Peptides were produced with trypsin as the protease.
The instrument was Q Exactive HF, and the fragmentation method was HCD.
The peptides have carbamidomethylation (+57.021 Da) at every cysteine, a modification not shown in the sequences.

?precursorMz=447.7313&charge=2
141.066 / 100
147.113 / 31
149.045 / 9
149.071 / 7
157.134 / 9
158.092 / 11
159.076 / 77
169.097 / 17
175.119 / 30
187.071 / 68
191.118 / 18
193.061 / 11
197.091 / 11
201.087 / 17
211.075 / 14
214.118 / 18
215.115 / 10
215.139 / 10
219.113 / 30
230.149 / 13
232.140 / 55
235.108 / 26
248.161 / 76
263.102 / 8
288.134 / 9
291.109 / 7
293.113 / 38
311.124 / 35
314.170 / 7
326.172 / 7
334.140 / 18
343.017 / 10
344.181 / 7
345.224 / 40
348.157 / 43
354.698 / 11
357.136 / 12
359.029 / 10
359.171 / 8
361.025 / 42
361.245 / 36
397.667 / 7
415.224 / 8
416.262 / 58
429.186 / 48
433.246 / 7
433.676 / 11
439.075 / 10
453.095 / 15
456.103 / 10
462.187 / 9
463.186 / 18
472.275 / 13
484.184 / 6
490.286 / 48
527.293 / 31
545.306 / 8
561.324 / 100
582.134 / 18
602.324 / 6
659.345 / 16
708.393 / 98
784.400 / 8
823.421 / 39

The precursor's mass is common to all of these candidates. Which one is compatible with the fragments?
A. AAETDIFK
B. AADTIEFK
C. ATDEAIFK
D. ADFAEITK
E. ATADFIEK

Option D.

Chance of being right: 99%
Peaks accounted for: {"147.11": "y1", "159.08": "a2", "187.07": "b2", "230.15": "y2-H2O", "248.16": "y2", "314.17": "int. AEI", "326.17": "int. EIT-H2O", "334.14": "b3", "344.18": "int. EIT", "348.16": "int. FAE", "354.70": "y6^2+", "361.25": "y3", "472.28": "y4-H2O", "490.29": "y4", "561.32": "y5", "708.39": "y6", "823.42": "y7"}